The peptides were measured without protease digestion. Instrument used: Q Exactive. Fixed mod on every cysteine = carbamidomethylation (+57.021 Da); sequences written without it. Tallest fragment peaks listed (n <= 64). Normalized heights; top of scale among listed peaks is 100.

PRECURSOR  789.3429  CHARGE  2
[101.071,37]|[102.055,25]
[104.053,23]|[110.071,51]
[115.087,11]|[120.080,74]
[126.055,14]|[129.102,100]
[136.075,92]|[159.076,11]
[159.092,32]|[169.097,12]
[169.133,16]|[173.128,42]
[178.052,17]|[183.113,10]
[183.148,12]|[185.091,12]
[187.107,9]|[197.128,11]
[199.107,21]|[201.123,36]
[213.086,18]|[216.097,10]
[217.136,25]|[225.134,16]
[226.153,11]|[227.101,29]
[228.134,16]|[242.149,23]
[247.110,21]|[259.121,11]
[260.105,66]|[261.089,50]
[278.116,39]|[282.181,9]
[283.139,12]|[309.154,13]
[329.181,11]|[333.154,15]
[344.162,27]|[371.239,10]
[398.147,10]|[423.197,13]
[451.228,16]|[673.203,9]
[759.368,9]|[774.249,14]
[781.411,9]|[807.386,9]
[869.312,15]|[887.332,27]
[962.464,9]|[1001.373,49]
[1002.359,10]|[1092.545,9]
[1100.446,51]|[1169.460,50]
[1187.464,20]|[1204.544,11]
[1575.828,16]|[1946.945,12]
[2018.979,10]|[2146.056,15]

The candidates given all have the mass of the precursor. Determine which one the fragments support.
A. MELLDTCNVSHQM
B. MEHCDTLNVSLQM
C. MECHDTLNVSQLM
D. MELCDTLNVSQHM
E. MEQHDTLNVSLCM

Final answer: B, MEHCDTLNVSLQM. Match counts for b and y ions: 2 for A, 9 for B, 7 for C, 1 for D and 1 for E.

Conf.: 99%
Assigned peaks:
278.116  y_2
261.089  b_2
398.147  b_3
673.203  b_5
774.249  b_6
887.332  b_7
1001.373  b_8
1100.446  b_9
1187.464  b_10
260.105  y_2-H2O
869.312  b_7-H2O
1169.460  b_10-H2O
329.181  int. TLN
101.071  imm(Q)
102.055  imm(E)
104.053  imm(M)
110.071  imm(H)